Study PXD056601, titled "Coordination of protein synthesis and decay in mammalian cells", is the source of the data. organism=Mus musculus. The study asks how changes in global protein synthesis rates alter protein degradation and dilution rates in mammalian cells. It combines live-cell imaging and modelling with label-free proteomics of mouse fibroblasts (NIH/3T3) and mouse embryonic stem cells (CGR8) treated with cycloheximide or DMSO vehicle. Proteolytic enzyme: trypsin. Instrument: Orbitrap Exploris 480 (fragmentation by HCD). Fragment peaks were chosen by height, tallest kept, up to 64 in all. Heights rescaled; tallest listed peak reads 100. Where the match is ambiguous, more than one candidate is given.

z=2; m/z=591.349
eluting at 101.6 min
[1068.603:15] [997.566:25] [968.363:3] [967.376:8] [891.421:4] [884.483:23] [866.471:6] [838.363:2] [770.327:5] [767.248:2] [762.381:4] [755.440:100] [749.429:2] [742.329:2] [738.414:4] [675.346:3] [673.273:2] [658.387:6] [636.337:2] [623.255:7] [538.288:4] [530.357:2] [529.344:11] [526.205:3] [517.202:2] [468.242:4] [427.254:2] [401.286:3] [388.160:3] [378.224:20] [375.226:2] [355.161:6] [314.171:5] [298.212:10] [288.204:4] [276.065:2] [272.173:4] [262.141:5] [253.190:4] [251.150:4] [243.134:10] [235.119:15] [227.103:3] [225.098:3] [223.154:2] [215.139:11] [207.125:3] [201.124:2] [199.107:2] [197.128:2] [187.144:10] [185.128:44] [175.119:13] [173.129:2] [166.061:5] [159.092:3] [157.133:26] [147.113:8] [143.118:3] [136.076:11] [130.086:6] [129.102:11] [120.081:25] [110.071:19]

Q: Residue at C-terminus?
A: R = arginine.

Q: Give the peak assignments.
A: 157.133: a2; 175.119: y1; 185.128: b2; 199.107: int. EP-28; 215.139: int. LE-28; 227.103: int. EP; 243.134: int. LE; 288.204: y2; 298.212: b3; 314.171: int. ALE; 355.161: int. PEQ; 378.224: y6^2; 401.286: y3; 427.254: b4; 468.242: int. PEQI; 529.344: y4; 658.387: y5; 738.414: y6-17; 755.440: y6; 866.471: y7-18; 884.483: y7; 997.566: y8; 1068.603: y9

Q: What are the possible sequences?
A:
1. IALEPEQILR: high

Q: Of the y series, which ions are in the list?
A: y1, y2, y3, y4, y5, y6, y7, y8 and y9.

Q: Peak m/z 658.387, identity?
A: The ion y5 gives the peak at m/z 658.387; it corresponds to the last 5 residues (EQILR), charge 1+.